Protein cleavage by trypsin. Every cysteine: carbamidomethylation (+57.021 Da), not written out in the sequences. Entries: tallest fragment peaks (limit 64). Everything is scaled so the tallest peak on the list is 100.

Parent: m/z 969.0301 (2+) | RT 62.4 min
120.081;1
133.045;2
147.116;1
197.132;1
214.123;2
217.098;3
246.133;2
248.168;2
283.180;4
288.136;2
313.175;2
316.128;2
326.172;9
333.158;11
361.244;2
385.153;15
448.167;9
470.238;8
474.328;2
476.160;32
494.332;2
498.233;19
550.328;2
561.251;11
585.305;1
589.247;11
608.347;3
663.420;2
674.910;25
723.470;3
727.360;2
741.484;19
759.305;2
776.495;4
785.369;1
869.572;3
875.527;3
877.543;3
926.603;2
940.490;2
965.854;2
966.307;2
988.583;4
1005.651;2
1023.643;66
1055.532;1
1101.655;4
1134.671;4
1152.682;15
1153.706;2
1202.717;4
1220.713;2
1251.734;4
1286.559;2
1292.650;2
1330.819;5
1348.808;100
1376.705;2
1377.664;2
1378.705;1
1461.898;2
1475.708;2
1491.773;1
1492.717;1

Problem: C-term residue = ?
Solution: Lysine [K].

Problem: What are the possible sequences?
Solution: [-17.0265]-QGFCIPVEPGKPGLLLTK, probability 99%

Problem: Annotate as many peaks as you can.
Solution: 361.244 is y3; 474.328 is y4; 741.484 is y7; 869.572 is y8; 926.603 is y9; 1023.643 is y10; 1152.682 is y11; 1348.808 is y13; 674.910 is y13++; 1461.898 is y14; 316.128 is b3; 476.160 is b4; 589.247 is b5; 785.369 is b7; 723.470 is y7-H2O; 1005.651 is y10-H2O; 1134.671 is y11-H2O; 1330.819 is y13-H2O; 288.136 is a3; 448.167 is a4; 561.251 is a5; 326.172 is internal PVE; 470.238 is internal CIPV; 494.332 is internal PGLLL; 550.328 is internal PGKPGL; 120.081 is imm(F)

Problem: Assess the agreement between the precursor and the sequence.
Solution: Calculated m/z: 969.0319; error: -1.8 ppm.

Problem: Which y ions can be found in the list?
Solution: y3, y4, y7, y8, y9, y10, y11, y13 and y14.

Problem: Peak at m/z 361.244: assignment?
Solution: The peak at m/z 361.244 is the ion y3, which here means the last 3 residues (LTK), charge 1+.

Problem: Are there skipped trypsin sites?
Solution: Missed sites: 0.